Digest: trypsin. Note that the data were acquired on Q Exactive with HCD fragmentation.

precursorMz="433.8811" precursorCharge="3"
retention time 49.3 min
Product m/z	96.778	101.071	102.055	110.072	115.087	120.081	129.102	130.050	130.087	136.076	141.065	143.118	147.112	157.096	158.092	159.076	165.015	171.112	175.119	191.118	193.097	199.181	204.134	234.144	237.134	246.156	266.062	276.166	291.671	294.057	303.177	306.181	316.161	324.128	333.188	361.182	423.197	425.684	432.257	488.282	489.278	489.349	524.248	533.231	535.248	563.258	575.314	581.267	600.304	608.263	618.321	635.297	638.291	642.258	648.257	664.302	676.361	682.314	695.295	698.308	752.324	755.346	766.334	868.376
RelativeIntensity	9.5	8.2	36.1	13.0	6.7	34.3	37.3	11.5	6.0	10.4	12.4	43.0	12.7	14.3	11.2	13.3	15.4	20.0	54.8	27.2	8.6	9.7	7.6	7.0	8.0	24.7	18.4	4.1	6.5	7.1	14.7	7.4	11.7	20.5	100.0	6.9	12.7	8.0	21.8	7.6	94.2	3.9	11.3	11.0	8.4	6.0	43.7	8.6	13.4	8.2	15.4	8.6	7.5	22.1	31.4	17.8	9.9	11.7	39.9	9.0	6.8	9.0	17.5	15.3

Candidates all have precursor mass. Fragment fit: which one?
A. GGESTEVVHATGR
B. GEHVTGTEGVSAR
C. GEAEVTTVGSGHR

B; GEHVTGTEGVSAR.

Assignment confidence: almost certain, 99%
Peak labels: 175.119 is y1, 246.156 is y2, 333.188 is y3, 432.257 is y4, 489.278 is y5, 618.321 is y6, 324.128 is b3, 423.197 is b4, 524.248 is b5, 581.267 is b6, 682.314 is b7, 868.376 is b9, 563.258 is b12++, 158.092 is y1-NH3, 316.161 is y3-NH3, 600.304 is y6-H2O, 664.302 is b7-H2O, 425.684 is b9-H2O++, 159.076 is a2, 129.102 is int(GV-CO), 157.096 is int(GV), 237.134 is int(HV), 102.055 is imm. E, 110.072 is imm. H